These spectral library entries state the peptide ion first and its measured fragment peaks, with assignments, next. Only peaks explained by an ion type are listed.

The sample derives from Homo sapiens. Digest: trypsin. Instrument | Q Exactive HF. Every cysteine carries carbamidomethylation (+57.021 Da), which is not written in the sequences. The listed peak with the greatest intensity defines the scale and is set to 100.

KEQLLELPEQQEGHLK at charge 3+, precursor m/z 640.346
147.1128 26 y1
199.1078 29 int PE-28
227.1026 44 int PE
240.0973 10 int EQ-18
240.1351 11 b2-18
242.1497 8 int QL
243.1329 19 int LE
258.1082 12 int EQ
260.1965 17 y2
355.1620 24 int PEQ
386.2044 8 b3
397.2552 8 y3
411.7094 11 y7-17(2+)
454.2754 31 y4
484.2787 11 int EQLL
499.2878 27 b4
524.7595 10 y9-17(2+)
533.2700 45 y9(2+)
583.3201 29 y5
589.8118 9 y10(2+)
612.3696 33 b5
694.3551 18 y6-17
711.3803 32 y6
713.4194 10 a6
723.4048 14 b6-18
741.4157 100 b6
821.4243 8 y7-18
822.4097 37 y7-17
826.5018 12 a7
836.4890 12 b7-18
839.4387 37 y7
854.4967 82 b7
950.4729 11 y8-18
968.4805 34 y8
1065.5323 91 y9
1080.5923 12 b9
Reliability: 99%

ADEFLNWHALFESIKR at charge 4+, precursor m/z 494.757
159.0757 74 a2
159.0908 20 imm W
175.1185 39 y1
187.0708 100 b2
199.0703 8 int ES-18
209.1024 19 int HA
217.0811 52 int ES
228.1340 15 int LN
233.1641 42 int FL-28
245.0759 54 int DE
249.1224 43 int EF-28
252.1675 19 y4(2+)
259.1067 7 int EF-18
261.1588 17 int FL
277.1172 18 int EF
303.2125 17 y2
307.6822 8 y5-18(2+)
316.1125 18 b3
324.1451 18 int WH
375.2019 8 int FLN
390.2243 12 y6(2+)
392.1435 13 int DEF
395.1813 9 int WHA
416.2957 8 y3
429.5708 10 y10(3+)
438.1869 14 int NWH
467.5844 16 y11(3+)
467.9181 18 y11(3+) M+1
482.2837 15 y8(2+)
503.3285 56 y4
505.2783 26 y12(3+)
509.2201 10 int NWHA
550.8125 94 y9(2+)
554.3028 11 y13(3+)
632.3704 43 y5
635.3395 11 y10-17(2+)
643.8506 39 y10(2+)
692.3594 12 y11-17(2+)
700.8734 67 y11(2+)
757.4143 43 y12(2+)
757.9157 44 y12(2+) M+1
779.4374 56 y6
830.9503 20 y13(2+)
831.4498 30 y13(2+) M+1
892.5228 46 y7
963.5575 65 y8
1100.6210 26 y9
Reliability: 99%

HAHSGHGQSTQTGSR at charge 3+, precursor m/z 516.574
110.0719 100 imm H
158.0932 3 y1-17
167.0945 2 int GH-28
175.1193 6 y1
181.1089 20 a2
195.0885 3 int GH
209.1039 41 b2
225.0997 3 int HS
282.1208 4 int HSG
319.1728 3 y3
328.1519 5 b3-18
420.2208 6 y4
490.2185 4 b5
548.2825 5 y5
649.3284 5 y6
684.2932 2 b7
736.3582 13 y7
864.4211 4 y8
921.4398 10 y9
1202.5670 2 y12
Reliability: 99%